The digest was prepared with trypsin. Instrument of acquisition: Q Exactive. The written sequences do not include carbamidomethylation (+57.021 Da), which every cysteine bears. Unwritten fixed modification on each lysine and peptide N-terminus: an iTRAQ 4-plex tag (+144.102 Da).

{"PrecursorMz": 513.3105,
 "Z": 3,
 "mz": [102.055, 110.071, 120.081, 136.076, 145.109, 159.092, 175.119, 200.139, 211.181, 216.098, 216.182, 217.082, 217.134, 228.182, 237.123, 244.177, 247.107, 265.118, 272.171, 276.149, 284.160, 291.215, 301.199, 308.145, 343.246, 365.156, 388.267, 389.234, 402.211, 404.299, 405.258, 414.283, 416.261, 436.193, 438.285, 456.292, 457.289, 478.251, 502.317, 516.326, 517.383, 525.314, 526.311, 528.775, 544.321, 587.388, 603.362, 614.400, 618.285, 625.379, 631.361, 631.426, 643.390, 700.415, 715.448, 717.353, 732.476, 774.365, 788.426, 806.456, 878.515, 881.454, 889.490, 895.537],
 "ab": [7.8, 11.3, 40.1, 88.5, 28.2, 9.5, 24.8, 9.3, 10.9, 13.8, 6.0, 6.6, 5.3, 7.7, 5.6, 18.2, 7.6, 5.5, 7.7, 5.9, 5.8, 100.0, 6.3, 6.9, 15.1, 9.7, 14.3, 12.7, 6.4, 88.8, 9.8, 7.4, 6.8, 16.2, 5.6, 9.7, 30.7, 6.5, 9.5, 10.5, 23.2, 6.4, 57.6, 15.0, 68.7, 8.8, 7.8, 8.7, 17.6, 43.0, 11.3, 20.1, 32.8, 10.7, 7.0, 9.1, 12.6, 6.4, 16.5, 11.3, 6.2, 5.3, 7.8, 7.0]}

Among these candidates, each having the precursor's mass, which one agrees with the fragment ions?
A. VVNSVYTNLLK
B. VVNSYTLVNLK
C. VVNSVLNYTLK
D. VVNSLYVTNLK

A, sequence VVNSVYTNLLK. Matches among the b and y ions: 12 for A, 6 for B, 8 for C and 6 for D.

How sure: 0.99
Peak identities:
  136.076 imm. Y
  145.109 intact tag
  216.098 int TN
  216.182 a1
  237.123 int YT-CO
  244.177 b1
  247.107 int YT-H2O
  265.118 int YT
  291.215 y1
  343.246 b2
  404.299 y2
  457.289 b3
  516.326 a4
  517.383 y3
  526.311 b4-H2O
  544.321 b4
  614.400 y4-NH3
  625.379 b5-H2O
  631.426 y4
  643.390 b5
  715.448 y5-NH3
  732.476 y5
  806.456 b6
  878.515 y6-NH3
  889.490 b7-H2O
  895.537 y6